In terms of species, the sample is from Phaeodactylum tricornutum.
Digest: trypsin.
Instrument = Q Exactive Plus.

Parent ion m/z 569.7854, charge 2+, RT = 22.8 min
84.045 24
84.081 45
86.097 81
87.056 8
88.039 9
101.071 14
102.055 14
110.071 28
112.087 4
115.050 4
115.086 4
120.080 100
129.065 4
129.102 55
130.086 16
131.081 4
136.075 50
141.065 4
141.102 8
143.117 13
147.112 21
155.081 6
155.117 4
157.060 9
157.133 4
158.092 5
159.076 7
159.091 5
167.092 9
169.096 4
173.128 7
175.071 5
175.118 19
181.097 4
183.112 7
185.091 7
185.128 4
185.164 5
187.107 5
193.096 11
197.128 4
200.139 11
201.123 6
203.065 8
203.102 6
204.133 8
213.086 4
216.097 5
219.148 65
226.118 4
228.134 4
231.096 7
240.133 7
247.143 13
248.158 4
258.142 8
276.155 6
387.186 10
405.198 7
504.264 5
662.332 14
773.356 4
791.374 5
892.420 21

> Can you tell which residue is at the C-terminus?
Lysine (K).

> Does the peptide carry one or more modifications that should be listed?
None to report.

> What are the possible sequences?
FVTEGTVEEK (very strong)

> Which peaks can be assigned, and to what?
84.045 (immonium E-H2O), 84.081 (immonium K-NH3), 102.055 (immonium E), 120.080 (immonium F), 129.102 (y1-H2O), 130.086 (y1-NH3), 147.112 (y1), 219.148 (a2), 247.143 (b2), 258.142 (y2-H2O), 276.155 (y2), 387.186 (y3-H2O), 405.198 (y3), 504.264 (y4), 662.332 (y6), 773.356 (y7-H2O), 791.374 (y7), 892.420 (y8)

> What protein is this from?
Helicase C-terminal domain-containing protein (PTTT1_LOCUS24061, A0A8J9S5L4), residues 266 to 275.